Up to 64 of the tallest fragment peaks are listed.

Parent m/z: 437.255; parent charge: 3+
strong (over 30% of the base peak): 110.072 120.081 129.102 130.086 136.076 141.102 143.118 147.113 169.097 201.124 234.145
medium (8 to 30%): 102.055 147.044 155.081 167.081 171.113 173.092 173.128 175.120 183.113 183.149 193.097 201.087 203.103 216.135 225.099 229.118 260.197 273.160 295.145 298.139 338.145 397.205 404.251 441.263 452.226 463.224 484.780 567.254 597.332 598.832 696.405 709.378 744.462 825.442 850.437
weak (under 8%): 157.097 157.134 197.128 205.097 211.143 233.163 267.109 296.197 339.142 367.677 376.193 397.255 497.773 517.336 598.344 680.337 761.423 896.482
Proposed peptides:
1) LDLSHNLLGISK (prob. 99%)
Modified residues: none | Explained intensity: 39% | Bond coverage: 10 of 11 | From protein: LRRCT domain-containing protein (dma-1, Q22075) | Position in protein: 284-295 | Protein's organism: Caenorhabditis elegans | Neutral mass: 1308.743 Da
Ion assignments:
y1: 147.113
y2: 234.145
y4: 404.251
y5: 517.336
y7: 744.462
y8++: 441.263
y9++: 484.780
y11++: 598.832
b2: 229.118
b6: 680.337
y1-H2O: 129.102
y1-NH3: 130.086
y2-H2O: 216.135
a2: 201.124
internal-SHN: 339.142
internal-LSHN: 452.226
imm(H): 110.072

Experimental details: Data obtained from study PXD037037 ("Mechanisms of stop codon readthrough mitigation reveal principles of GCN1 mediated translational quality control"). Organisms in this study: Caenorhabditis elegans and Homo sapiens. Digestion protease: trypsin. MS/MS on Q Exactive HF, fragmentation by HCD.